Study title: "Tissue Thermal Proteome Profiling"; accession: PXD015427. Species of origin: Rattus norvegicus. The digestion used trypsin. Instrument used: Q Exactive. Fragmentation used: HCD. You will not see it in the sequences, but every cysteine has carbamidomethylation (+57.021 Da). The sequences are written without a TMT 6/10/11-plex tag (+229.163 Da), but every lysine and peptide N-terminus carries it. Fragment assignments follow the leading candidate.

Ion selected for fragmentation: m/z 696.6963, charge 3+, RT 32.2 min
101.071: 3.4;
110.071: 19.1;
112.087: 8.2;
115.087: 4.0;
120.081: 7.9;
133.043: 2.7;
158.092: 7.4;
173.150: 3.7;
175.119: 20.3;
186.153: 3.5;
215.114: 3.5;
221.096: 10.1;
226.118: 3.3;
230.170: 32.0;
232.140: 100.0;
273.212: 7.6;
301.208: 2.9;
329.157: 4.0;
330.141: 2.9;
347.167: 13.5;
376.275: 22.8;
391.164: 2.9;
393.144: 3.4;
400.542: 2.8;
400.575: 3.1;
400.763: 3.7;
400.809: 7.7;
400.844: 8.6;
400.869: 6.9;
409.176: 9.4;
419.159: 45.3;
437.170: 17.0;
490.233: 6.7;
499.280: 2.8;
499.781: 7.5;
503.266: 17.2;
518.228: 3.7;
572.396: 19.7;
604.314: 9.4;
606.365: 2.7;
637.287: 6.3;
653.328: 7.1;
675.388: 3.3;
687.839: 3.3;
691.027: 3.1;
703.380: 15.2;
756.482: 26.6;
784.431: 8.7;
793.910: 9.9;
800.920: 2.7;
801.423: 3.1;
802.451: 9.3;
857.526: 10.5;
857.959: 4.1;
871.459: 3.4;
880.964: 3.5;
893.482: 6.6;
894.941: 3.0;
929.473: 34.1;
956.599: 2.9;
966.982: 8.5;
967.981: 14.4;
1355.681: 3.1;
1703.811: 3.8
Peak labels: 101.071 [immonium Q] | 112.087 [immonium R-NH3] | 133.043 [immonium C(cam)] | 158.092 [y1-NH3] | 175.119 [y1] | 215.114 [y2-NH3] | 230.170 [intact tag] | 232.140 [y2] | 273.212 [a1] | 301.208 [b1] | 329.157 [y3-H2O] | 330.141 [y3-NH3] | 347.167 [y3] | 499.280 [y9++] | 503.266 [b3] | 604.314 [b4] | 675.388 [a5] | 703.380 [b5] | 784.431 [y7] | 802.451 [b6] | 871.459 [b14++]
Peptide call: ASDTVVCEGRPQVLN[+0.9840]GR
ID confidence: good
Mods: deamidation on N15 | Monoisotopic mass: 2087.0632 Da | Precursor mass error: +1.8 ppm | Share of listed intensity explained: 42% | From protein: Membrane-associated phosphatidylinositol transfer protein 1 (Pitpnm1, Q5U2N3) | Location: 920-936 | Organism: Rattus norvegicus | Neutral mass: 2087.067 Da | Order not shown by the fragments: S2-D3, C7-E8, G9-R10, P11-L14